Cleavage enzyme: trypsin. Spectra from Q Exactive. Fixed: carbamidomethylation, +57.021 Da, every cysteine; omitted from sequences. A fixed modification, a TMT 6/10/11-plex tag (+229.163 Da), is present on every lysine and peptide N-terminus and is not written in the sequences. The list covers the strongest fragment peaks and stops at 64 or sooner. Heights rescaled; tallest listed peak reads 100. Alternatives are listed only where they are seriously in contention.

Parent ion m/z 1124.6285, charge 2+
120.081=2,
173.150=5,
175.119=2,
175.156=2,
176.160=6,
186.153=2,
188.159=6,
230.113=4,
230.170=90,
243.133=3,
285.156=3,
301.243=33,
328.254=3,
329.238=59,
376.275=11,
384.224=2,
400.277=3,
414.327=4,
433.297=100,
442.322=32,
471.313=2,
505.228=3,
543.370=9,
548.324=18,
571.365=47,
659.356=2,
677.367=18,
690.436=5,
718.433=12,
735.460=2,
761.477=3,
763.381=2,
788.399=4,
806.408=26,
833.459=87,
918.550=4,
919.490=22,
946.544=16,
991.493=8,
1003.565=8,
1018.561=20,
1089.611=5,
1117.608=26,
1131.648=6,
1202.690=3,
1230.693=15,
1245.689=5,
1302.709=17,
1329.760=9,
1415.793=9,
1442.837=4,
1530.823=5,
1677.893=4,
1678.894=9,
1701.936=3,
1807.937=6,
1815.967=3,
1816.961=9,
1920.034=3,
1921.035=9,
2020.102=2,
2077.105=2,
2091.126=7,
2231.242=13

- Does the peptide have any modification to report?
  No reportable modification.

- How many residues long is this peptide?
  Its length is 16 residues.

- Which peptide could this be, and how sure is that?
  VLEFDIGNIVIEEDGK
Probability: 99%
Competing matches: nothing close

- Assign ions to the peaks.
  376.275 (y1) | 433.297 (y2) | 548.324 (y3) | 677.367 (y4) | 806.408 (y5) | 919.490 (y6) | 1018.561 (y7) | 1131.648 (y8) | 1245.689 (y9) | 1302.709 (y10) | 1415.793 (y11) | 1530.823 (y12) | 1677.893 (y13) | 329.238 (b1) | 442.322 (b2) | 571.365 (b3) | 718.433 (b4) | 833.459 (b5) | 946.544 (b6) | 1003.565 (b7) | 1117.608 (b8) | 1230.693 (b9) | 1329.760 (b10) | 1442.837 (b11) | 1815.967 (b14) | 659.356 (y4-H2O) | 788.399 (y5-H2O) | 301.243 (a1) | 414.327 (a2) | 543.370 (a3) | 690.436 (a4) | 918.550 (a6) | 1089.611 (a8) | 1202.690 (a9) | 243.133 (internal LE) | 285.156 (internal IGN) | 384.224 (internal GNIV) | 505.228 (internal LEFD) | 120.081 (imm. F) | 230.170 (intact tag)